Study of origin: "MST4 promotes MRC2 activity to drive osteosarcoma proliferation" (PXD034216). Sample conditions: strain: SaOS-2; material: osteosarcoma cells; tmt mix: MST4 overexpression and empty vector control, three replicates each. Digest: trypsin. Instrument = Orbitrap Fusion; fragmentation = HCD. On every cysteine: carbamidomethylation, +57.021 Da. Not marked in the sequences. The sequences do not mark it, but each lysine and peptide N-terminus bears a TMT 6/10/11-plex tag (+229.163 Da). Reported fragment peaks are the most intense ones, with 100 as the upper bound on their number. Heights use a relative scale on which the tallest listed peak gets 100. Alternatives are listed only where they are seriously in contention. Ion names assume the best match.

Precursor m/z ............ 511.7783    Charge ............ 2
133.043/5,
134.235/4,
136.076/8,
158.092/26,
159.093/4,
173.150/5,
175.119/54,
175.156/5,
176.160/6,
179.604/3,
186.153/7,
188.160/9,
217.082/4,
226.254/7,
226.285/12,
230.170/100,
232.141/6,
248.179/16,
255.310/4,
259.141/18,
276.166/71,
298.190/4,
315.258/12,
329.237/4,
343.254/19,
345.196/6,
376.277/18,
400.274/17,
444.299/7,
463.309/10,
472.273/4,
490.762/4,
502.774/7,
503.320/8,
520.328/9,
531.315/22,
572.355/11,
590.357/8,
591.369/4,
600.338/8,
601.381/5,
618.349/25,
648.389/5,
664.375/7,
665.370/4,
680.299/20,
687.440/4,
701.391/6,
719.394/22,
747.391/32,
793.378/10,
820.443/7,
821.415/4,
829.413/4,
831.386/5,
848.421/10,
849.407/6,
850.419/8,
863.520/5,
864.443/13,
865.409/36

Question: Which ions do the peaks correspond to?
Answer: 175.119 -> y(1); 276.166 -> y(2); 680.299 -> y(6); 343.254 -> b(1); 400.274 -> b(2); 531.315 -> b(3); 618.349 -> b(4); 747.391 -> b(5); 158.092 -> y(1)-NH3; 259.141 -> y(2)-NH3; 600.338 -> b(4)-H2O; 315.258 -> a(1); 503.320 -> a(3); 719.394 -> a(5); 502.774 -> p-H2O^2; 217.082 -> internal-SE; 230.170 -> tag ion

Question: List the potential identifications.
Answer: LGMSETR
How sure: 95%

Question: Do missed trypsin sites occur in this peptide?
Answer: None.

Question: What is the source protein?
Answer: Microtubule cross-linking factor 2 (MTCL2, O94964), residues 1511 to 1517.